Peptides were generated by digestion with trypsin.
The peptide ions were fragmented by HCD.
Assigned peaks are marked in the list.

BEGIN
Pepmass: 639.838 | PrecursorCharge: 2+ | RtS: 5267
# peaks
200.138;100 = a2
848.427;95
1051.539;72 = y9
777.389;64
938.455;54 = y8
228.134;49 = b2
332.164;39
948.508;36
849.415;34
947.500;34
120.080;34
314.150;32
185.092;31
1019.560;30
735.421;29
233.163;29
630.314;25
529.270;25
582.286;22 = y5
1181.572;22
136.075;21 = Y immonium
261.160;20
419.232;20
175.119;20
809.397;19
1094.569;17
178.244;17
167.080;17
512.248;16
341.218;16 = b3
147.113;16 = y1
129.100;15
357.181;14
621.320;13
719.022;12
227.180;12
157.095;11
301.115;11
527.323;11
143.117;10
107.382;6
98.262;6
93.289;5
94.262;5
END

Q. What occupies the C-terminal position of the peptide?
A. Lysine, K.

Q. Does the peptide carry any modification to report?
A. The answer is no.

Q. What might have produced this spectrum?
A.
* NIIENLYSNAK - confident, 99%

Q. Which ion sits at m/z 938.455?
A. It is y8 at m/z 938.455: the last 8 residues (ENLYSNAK), charge 1+.

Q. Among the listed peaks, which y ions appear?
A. y1, y5, y8 and y9.